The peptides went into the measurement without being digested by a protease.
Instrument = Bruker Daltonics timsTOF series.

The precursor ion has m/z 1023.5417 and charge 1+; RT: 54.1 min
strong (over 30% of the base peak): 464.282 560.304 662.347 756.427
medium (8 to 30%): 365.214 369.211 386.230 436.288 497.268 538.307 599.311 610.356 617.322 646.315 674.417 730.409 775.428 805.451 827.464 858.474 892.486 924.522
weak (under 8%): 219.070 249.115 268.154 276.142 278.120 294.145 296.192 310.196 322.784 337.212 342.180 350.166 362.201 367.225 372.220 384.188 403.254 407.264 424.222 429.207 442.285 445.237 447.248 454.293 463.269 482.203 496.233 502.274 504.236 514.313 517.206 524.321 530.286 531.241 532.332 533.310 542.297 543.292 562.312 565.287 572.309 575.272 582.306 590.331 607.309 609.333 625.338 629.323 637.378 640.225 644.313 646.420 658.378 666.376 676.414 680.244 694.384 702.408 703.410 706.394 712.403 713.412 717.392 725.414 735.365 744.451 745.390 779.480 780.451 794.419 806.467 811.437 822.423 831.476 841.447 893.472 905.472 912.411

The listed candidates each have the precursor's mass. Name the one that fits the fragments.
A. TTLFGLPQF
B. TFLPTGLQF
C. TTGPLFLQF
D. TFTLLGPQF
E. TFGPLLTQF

Select B (TFLPTGLQF). The counts of b and y ions that match are 4 for A, 10 for B, 4 for C, 7 for D and 5 for E.

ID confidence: confident, 99%
Annotation:
662.347  y6
560.304  b5
775.428  y7
497.268  int(PTGLQ)
617.322  b6
730.409  b7
369.211  int(LPTG)
858.474  b8
599.311  b6-H2O
644.313  y6-H2O
294.145  y2
565.287  y5
249.115  b2
905.472  y8-NH3
362.201  b3
702.408  a7
841.447  b8-NH3
542.297  b5-H2O
712.403  b7-H2O
Apparently also in the isolation window: VPAPVPLMSL (1+), giving y3 350.166, b4 365.214, b5 464.282, b7 674.417, y7 756.427, b8 805.451, y8 827.464, b9 892.486, y9 924.522